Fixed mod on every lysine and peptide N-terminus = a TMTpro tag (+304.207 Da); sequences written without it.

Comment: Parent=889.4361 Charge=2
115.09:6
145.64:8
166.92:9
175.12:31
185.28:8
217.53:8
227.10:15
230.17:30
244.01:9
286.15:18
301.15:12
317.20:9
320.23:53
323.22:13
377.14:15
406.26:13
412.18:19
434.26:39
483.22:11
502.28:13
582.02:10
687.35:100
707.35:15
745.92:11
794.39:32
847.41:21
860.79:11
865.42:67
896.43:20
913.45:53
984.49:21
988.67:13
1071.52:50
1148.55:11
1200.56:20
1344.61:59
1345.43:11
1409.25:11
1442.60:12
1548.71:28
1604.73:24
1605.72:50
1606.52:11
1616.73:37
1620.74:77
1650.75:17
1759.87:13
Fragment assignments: y_1 +R at 175.12, y_4 +AQQ at 502.28, y_6 +GQ at 687.35, y_8 +PE at 913.45, y_9 +A at 984.49, y_10 +S at 1071.52, y_11 +E at 1200.56, y_13 +GS at 1344.61, b_1 +E at 434.26, b_4 +GSE at 707.35, b_5 +S at 794.39, b_6 +A at 865.42, y_2-17 at 286.15, y_8-17 at 896.43, b_6-18 at 847.41, a_1 at 406.26, int(PE) at 227.10, int(PEGQ) at 412.18, int(PEGQA) at 483.22
Suggested sequence: EGSESAPEGQAQQR - almost certain, 99%
Bond coverage: 8 of 13; Protein: Y-box-binding protein 1 (Ybx1, P62960); Location: 170-183; Measured neutral mass: 1776.858 Da

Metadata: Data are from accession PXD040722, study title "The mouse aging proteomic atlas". This one is from Mus musculus. Proteins were subjected to digestion with trypsin. Instrument for these spectra: Orbitrap Fusion Lumos.